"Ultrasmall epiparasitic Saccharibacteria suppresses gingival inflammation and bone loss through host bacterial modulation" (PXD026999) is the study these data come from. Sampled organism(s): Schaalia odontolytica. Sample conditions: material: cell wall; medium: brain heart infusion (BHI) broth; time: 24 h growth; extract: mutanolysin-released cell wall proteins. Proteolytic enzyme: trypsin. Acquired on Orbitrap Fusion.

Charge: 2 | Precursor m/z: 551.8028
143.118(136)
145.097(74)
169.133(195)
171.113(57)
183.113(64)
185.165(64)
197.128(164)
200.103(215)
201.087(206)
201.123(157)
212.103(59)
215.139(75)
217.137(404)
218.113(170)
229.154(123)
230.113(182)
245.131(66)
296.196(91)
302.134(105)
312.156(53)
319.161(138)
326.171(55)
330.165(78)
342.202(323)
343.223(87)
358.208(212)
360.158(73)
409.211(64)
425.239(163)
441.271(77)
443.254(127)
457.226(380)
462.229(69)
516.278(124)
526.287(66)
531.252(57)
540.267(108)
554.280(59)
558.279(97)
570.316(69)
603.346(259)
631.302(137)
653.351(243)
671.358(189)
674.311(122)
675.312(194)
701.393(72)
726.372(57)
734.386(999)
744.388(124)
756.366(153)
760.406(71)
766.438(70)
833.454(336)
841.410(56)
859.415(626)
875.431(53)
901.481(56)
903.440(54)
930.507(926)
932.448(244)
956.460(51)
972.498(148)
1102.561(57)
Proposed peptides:
1. TAPVMSEIVR	75%
2. anything else	25%
Neutral mass: 1101.591 Da
Peak labels:
603.346: y5
734.386: y6
833.454: y7
930.507: y8
145.097: a2
312.156: internal SEI-H2O
330.165: internal SEI
342.202: internal EIV